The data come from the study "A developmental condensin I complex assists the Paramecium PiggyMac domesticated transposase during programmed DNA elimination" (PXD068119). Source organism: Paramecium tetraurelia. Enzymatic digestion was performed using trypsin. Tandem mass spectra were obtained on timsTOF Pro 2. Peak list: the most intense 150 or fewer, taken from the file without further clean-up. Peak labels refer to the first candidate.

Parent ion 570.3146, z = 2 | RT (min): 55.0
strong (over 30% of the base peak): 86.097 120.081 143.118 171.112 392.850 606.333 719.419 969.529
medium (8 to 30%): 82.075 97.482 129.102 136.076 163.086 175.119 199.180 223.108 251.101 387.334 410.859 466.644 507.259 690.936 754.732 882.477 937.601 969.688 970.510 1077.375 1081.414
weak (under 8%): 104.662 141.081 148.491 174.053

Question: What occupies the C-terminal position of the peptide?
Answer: The residue is arginine (R).

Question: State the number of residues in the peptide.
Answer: Number of residues: 10.

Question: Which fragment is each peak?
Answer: 86.10 imm L/I | 120.08 imm F | 136.08 imm Y | 143.12 a2 | 171.11 b2 | 175.12 y1 | 223.11 internal-SY-CO | 251.10 internal-SY | 507.26 y4 | 606.33 y5 | 719.42 y6 | 882.48 y7 | 969.53 y8

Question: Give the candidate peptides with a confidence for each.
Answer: {"AVSYIVNFAR": "almost certain"}

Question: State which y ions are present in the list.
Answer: y1, y4, y5, y6, y7 and y8.

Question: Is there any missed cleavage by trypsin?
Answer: The peptide contains none.

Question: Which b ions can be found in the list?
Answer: b2.